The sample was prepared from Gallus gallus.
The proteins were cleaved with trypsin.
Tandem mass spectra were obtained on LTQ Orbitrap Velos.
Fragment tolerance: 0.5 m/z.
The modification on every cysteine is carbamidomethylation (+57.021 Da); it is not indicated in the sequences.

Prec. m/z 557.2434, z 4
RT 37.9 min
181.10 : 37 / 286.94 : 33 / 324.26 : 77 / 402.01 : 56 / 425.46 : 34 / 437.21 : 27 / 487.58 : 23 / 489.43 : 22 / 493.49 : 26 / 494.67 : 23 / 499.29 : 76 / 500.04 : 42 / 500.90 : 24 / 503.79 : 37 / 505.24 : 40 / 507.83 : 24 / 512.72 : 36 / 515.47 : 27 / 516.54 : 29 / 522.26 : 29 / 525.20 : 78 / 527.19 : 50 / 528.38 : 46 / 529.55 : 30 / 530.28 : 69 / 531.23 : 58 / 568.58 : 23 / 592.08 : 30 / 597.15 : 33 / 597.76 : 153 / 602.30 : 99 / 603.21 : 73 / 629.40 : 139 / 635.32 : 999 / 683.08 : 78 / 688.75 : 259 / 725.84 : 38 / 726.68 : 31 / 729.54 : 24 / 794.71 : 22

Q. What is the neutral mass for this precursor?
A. M = (m/z − 1.00728) × 4 = 2224.944 Da.

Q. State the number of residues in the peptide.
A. The peptide has 18 residues.

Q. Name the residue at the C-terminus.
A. That is arginine (R).

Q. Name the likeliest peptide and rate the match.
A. YCLSDHSCPGAEKCCLLR, near certain, 99%

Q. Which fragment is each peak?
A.
437.21: b3
597.76: y15 3+
602.30: y10 2+
629.40: y16-H2O 3+ or y16-NH3 3+
635.32: y16 3+
725.84: y12 2+

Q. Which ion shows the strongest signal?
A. It is y16 3+ at m/z 635.32: the last 16 residues (LSDHSCPGAEKCCLLR), charge 3+.

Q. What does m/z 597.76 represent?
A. m/z 597.76, ion y15 3+, the last 15 residues (SDHSCPGAEKCCLLR), charge 3+.

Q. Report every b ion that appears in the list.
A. b3.